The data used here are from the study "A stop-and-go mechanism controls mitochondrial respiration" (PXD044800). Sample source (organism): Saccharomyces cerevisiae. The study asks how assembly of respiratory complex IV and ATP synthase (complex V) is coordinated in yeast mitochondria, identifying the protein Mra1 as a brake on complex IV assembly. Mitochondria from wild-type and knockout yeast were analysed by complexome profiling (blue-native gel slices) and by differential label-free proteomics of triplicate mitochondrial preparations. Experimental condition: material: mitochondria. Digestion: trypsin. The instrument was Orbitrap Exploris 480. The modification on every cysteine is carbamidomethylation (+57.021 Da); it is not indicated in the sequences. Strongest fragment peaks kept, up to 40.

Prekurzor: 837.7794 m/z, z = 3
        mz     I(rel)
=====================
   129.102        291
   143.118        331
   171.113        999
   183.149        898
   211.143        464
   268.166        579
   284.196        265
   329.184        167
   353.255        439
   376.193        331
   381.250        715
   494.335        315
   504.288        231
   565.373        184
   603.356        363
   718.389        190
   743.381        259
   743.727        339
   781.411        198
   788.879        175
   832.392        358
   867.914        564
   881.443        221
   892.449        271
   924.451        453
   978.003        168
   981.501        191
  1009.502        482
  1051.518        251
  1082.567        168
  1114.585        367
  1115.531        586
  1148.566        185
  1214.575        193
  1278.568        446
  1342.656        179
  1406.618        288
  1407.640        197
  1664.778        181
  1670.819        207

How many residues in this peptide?
It has 24 residues.

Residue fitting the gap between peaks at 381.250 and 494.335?
With a residue mass of 113.084, leucine or isoleucine (L/I) matches the gap of 113.085.

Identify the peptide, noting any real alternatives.
VALPIGIIASGIQYSM(+15.99)YDVKGGSR (confidence 0.99)

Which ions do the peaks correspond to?
143.118,a2
171.113,b2
183.149,LP-28 internal
211.143,LP internal
268.166,PIG internal
284.196,b3
329.184,IASG internal
353.255,a4
376.193,y4
381.250,b4
494.335,b5
504.288,y5
565.373,PIGIIA internal
603.356,y6
718.389,y7
743.381,y21^3
788.879,y14^2
832.392,y15^2
867.914,y16^2
881.443,y8
892.449,y17-64^2
924.451,y17^2
1009.502,y19^2
1051.518,y10-64
1082.567,y21-64^2
1114.585,y21^2
1115.531,y10
1214.575,y11-64
1278.568,y11
1406.618,y12
1670.819,y16-64